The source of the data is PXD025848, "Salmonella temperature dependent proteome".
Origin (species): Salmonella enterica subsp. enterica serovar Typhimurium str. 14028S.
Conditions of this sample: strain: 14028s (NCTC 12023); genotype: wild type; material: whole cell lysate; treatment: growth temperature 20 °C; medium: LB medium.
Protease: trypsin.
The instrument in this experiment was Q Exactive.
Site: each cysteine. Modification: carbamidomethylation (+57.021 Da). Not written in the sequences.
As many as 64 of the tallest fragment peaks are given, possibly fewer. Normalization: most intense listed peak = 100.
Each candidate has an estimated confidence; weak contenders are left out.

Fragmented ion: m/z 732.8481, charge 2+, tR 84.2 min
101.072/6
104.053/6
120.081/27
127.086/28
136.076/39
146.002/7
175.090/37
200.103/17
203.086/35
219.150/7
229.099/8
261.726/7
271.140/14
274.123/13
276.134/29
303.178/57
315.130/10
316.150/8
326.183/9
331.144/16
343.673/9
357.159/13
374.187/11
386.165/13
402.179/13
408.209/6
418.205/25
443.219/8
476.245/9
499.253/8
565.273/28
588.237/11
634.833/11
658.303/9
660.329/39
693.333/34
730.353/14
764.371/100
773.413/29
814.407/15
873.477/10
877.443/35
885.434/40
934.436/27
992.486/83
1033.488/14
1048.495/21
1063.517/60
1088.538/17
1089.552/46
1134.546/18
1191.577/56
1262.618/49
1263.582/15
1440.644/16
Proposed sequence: AMAGAADIAQFN[Deamidated]GAR 99%
Mods: deamidation on N12 | Elemental formula: C61H97N19O21S | Precursor error: -0.7 ppm | Residues the ladder does not order: A1-M2, G13-R15
Fragment matches: 303.18 y3, 418.21 y4, 565.27 y5, 693.33 y6, 764.37 y7, 877.44 y8, 992.49 y9, 1063.52 y10, 1134.55 y11, 1191.58 y12, 1262.62 y13, 203.09 b2, 274.12 b3, 331.14 b4, 402.18 b5, 588.24 b7, 175.09 a2, 374.19 a5, 200.10 AQ internal, 271.14 AGAA internal, 276.13 QF internal, 315.13 GAAD internal, 101.07 Q immonium, 104.05 M immonium, 120.08 F immonium